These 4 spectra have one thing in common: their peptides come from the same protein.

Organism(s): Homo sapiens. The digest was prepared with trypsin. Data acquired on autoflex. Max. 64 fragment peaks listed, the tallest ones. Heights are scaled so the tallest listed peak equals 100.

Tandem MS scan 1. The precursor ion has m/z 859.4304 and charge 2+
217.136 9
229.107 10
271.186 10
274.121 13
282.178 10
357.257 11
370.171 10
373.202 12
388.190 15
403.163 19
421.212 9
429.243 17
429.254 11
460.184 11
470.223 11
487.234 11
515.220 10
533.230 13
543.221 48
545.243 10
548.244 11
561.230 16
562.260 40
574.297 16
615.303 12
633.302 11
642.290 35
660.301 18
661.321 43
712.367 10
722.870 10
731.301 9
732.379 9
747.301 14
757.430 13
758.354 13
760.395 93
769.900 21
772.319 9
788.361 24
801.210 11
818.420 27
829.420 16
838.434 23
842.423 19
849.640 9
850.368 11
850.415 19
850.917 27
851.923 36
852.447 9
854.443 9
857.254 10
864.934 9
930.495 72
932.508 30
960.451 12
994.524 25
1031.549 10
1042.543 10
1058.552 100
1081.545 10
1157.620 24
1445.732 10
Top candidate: C[Carbamidomethyl]LEGTVQGLVVNTGDR
Chance of being right: 0.99
Alternatives: none found
Identified fragments:
* 562.260 = y5
* 661.321 = y6
* 760.395 = y7
* 930.495 = y9
* 1058.552 = y10
* 1157.620 = y11
* 722.870 = y14++
* 274.121 = b2
* 403.163 = b3
* 460.184 = b4
* 561.230 = b5
* 660.301 = b6
* 788.361 = b7
* 543.221 = b5-H2O
* 642.290 = b6-H2O
* 850.415 = precursor-H2O++
* 850.917 = precursor-NH3++

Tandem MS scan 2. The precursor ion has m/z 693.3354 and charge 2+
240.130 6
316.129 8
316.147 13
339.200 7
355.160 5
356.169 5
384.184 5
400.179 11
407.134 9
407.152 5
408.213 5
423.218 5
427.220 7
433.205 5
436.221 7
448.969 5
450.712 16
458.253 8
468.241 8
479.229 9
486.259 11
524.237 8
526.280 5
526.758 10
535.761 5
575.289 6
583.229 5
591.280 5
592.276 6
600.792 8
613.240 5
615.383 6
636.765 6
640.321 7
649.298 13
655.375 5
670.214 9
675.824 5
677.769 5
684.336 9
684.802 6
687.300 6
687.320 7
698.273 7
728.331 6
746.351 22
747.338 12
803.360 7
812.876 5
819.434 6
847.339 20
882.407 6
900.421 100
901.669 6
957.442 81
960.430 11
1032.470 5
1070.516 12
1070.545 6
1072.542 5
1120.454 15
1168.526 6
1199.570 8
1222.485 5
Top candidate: SVELGPGPGGDMAAK
Chance of being right: 0.99
Alternatives: none found
Identified fragments:
* 592.276 = y6
* 649.298 = y7
* 746.351 = y8
* 803.360 = y9
* 900.421 = y10
* 450.712 = y10++
* 957.442 = y11
* 479.229 = y11++
* 1070.516 = y12
* 535.761 = y12++
* 1199.570 = y13
* 316.147 = b3
* 486.259 = b5
* 640.321 = b7
* 1168.526 = b13
* 728.331 = y8-H2O
* 882.407 = y10-H2O
* 526.758 = y12-H2O++
* 591.280 = y13-H2O++
* 468.241 = b5-H2O
* 684.336 = precursor-H2O++

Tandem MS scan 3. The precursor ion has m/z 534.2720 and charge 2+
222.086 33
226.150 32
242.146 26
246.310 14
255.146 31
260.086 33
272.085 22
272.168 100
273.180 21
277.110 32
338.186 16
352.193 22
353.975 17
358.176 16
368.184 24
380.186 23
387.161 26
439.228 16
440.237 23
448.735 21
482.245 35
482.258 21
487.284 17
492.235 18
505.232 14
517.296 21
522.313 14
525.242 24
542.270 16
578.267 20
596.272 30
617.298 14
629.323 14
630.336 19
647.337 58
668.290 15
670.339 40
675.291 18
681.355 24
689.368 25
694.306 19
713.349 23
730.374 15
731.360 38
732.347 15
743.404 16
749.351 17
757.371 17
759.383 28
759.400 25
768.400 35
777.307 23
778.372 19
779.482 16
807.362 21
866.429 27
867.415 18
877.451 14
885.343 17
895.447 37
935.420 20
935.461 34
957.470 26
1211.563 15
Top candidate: SIHTLEDPR
Chance of being right: 0.98
Alternatives: none found
Identified fragments:
* 272.168 = y2
* 629.323 = y5
* 730.374 = y6
* 867.415 = y7
* 338.186 = b3
* 439.228 = b4
* 681.355 = b6
* 255.146 = y2-NH3
* 713.349 = y6-NH3
* 482.245 = y8-NH3++
* 778.372 = b7-H2O
* 352.193 = internal IHT

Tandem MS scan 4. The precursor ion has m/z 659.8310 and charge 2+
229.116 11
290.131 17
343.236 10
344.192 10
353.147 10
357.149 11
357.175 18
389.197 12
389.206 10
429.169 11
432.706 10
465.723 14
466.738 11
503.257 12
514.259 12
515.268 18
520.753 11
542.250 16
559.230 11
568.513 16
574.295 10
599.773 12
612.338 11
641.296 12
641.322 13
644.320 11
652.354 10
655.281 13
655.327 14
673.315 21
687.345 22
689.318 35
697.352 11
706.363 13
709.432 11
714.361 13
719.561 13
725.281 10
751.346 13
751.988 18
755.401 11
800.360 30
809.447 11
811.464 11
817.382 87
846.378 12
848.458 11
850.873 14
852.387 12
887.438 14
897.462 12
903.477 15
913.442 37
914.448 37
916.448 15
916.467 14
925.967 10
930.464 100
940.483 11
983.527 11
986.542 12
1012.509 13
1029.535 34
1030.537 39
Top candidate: FQINADQLVVGD
Chance of being right: 0.99
Alternatives: none found
Identified fragments:
* 290.131 = y3
* 389.206 = y4
* 503.257 = b4
* 574.295 = b5
* 689.318 = b6
* 817.382 = b7
* 930.464 = b8
* 1029.535 = b9
* 612.338 = y6-H2O
* 800.360 = b7-NH3
* 913.442 = b8-NH3
* 1012.509 = b9-NH3
* 357.175 = internal DQL
* 429.169 = internal NADQ
* 914.448 = b8-NH3 iso1
* 1030.537 = b9 iso1

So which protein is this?
Potassium-transporting ATPase alpha chain 1 (ATP4A, P20648).

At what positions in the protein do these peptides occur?
SVELGPGPGGDMAAK (11-25), FQINADQLVVGD (189-200), CLEGTVQGLVVNTGDR (260-275), SIHTLEDPR (502-510).

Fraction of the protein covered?
covered=52; length=1035 residues; coverage=5%